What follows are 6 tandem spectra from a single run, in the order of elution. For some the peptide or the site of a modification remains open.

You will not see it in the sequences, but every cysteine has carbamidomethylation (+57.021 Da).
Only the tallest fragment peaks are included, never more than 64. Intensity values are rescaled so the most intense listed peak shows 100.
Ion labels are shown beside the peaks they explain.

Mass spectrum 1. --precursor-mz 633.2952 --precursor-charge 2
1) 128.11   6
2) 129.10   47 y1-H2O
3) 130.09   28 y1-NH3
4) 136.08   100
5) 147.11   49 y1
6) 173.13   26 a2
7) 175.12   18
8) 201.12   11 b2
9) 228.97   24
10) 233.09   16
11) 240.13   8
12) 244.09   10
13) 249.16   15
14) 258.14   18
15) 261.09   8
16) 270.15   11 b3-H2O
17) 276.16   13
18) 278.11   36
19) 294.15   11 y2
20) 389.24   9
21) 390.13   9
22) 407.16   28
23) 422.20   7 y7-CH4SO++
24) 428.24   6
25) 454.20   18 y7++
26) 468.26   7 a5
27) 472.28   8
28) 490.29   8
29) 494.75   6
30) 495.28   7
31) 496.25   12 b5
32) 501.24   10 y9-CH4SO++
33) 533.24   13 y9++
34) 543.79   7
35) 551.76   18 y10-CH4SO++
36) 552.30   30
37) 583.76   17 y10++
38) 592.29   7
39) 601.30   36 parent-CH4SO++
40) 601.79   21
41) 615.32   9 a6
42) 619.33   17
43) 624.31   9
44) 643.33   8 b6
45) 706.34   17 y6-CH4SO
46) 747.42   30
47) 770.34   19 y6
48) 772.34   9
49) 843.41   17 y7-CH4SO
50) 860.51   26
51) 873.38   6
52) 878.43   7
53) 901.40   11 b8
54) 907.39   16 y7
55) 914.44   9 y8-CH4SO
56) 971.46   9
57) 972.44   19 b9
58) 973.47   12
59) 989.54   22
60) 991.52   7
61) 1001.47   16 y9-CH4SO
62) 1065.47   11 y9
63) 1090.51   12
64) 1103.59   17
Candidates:
  VTSAHFEEAM[+15.9949]K (0.99)

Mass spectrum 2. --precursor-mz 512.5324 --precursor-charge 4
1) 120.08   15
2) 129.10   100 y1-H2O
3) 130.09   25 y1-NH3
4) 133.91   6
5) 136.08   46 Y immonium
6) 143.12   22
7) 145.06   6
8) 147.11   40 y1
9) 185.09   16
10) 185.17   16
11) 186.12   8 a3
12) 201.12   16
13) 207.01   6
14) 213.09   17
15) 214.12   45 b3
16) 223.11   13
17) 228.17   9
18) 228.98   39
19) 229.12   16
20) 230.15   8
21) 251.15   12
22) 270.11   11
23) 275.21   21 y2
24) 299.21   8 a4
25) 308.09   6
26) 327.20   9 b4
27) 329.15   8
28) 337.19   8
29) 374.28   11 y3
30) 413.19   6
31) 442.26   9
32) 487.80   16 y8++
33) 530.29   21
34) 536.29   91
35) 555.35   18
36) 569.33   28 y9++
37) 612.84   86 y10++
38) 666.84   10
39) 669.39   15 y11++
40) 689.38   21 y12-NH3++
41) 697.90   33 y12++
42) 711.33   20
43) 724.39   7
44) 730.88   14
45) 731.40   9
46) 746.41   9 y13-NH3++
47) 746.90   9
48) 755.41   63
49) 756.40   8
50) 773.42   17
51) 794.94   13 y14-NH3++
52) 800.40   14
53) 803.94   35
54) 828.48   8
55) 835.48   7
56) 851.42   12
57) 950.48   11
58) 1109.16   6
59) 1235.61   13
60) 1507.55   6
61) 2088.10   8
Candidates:
  GGVIDPNGLSYSK[+14.0157]LEEVKK (0.50)
  GGVIDPNGLSYSKLE[+14.0157]EVKK (0.15)
  GGVIDPNGLSYSKLEE[+14.0157]VKK (0.15)

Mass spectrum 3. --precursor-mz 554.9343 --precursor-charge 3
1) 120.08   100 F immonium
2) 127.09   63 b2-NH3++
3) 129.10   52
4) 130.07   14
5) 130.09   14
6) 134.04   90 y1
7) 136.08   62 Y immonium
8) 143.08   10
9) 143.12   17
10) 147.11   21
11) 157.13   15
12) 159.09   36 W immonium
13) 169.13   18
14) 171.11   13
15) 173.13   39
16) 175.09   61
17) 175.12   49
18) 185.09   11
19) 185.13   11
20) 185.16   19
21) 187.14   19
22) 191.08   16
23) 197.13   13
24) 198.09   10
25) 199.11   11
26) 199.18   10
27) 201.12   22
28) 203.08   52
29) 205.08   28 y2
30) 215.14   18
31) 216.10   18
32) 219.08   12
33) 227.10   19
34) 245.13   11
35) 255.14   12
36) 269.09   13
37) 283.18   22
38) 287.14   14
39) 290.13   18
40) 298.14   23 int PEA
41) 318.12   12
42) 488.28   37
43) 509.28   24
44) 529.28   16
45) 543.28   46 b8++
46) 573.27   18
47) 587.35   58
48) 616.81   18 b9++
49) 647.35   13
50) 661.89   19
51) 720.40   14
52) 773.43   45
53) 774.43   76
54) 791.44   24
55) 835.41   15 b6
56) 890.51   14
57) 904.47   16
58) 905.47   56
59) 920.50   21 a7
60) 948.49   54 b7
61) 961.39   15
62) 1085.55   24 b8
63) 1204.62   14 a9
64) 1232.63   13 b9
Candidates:
  LREWYSIHFPEAD (0.99)

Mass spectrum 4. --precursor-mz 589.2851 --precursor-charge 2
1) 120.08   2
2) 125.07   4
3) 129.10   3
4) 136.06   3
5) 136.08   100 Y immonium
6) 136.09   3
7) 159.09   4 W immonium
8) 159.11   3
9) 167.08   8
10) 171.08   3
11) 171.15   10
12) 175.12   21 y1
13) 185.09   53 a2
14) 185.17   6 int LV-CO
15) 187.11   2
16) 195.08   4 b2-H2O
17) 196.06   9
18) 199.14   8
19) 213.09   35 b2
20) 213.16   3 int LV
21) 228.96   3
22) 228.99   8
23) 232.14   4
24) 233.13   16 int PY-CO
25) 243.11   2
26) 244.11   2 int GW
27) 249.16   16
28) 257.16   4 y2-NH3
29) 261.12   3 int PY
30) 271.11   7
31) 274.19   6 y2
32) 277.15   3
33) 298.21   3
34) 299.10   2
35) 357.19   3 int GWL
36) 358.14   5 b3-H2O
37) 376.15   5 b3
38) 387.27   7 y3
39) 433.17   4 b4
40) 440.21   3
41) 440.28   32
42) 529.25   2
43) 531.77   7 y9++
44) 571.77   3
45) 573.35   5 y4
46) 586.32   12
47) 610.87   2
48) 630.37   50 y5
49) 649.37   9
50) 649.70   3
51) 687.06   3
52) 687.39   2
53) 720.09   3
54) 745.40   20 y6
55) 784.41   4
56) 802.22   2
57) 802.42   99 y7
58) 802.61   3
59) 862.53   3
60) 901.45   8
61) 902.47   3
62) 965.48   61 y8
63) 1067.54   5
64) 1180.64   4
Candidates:
  DPYGN[+0.9840]GWLVR (0.99)

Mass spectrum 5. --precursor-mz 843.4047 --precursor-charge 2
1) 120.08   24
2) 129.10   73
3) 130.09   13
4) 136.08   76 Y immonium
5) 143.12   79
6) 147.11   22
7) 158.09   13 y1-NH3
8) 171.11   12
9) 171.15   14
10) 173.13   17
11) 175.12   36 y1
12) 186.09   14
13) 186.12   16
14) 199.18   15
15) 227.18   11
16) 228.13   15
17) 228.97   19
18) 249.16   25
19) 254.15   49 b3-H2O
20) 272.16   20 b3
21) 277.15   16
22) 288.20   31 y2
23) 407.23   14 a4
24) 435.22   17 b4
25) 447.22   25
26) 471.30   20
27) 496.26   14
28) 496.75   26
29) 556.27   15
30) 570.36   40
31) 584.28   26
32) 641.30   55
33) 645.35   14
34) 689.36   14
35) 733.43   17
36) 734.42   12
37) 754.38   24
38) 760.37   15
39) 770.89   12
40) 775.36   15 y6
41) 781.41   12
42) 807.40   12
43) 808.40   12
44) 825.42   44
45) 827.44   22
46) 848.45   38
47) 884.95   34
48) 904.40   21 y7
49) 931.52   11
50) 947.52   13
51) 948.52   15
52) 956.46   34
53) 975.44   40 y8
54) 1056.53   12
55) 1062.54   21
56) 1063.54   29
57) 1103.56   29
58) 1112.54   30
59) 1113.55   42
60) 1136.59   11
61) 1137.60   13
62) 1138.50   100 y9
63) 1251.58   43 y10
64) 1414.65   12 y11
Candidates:
  ASLYIYAENED[+14.0157]DLR (0.35)
  ASLYIYAENEDD[+14.0157]LR (0.35)
  ASLYIYAENE[+14.0157]DDLR (0.20)

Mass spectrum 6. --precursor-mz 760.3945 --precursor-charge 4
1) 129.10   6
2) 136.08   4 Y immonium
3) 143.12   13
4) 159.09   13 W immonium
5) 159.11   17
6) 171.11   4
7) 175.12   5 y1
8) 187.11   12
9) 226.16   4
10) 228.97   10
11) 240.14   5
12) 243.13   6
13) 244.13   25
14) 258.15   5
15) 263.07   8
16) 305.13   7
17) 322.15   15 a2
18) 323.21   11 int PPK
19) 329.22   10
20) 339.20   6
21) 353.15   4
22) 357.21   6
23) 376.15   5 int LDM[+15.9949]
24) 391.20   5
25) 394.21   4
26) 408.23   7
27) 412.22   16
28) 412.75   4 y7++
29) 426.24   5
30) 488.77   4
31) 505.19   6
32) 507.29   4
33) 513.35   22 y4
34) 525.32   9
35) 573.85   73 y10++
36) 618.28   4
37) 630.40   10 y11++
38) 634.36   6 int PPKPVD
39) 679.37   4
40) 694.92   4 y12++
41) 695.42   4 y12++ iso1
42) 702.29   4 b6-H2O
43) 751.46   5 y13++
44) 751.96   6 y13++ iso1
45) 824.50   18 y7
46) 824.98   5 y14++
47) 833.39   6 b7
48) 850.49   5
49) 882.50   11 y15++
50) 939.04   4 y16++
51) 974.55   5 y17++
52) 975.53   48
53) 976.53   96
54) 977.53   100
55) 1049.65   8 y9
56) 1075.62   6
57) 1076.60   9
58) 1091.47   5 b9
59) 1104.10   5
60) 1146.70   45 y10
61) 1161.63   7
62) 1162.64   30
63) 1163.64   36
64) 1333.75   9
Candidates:
  WYN[+0.9840]GPTLEEALDM[+15.9949]LEIPPKPVDKPLR (0.90)

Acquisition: Sample details: organism: Metallosphaera javensis; material: whole cells; treatment: none (host monoculture). Digestion: trypsin. MS instrument: Orbitrap Exploris 480 | fragmentation: HCD.